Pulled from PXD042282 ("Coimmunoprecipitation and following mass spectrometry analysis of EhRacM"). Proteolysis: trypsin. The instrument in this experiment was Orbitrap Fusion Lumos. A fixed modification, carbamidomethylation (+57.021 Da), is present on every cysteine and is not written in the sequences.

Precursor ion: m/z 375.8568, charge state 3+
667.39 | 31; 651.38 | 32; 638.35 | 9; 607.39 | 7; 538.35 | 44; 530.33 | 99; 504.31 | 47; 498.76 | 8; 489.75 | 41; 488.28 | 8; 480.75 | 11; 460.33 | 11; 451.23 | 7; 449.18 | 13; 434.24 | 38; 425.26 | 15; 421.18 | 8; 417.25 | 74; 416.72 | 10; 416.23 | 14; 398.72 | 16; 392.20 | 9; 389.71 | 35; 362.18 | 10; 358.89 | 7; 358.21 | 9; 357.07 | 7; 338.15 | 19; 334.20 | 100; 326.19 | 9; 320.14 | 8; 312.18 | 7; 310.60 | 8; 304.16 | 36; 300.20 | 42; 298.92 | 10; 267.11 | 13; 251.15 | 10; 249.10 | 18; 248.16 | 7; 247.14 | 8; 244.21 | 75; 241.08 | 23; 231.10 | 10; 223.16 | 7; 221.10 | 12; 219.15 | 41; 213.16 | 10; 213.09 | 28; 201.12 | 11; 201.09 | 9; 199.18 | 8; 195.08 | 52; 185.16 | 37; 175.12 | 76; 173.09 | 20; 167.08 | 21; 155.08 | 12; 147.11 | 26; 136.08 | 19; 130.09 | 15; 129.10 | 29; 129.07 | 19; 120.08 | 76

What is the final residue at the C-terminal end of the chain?
It is arginine (R).

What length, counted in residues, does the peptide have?
Length: 9 residues.

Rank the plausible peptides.
EEAEHLIER
Match probability: 0.99

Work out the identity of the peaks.
y5^2 (334.20); y4 (530.33); y1 (175.12); y3 (417.25); y8-H2O^2 (489.75); y7^2 (434.24); y2 (304.16); y6-H2O^2 (389.71); y5 (667.39); b2-H2O (241.08); int. AEH (338.15); y6^2 (398.72); a2 (231.10); y8^2 (498.76); int. AEH-H2O (320.14); int. AEHL (451.23)

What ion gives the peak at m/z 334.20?
m/z 334.20, ion y5^2, the last 5 residues (HLIER), charge 2+.

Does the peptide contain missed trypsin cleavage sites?
The peptide contains none.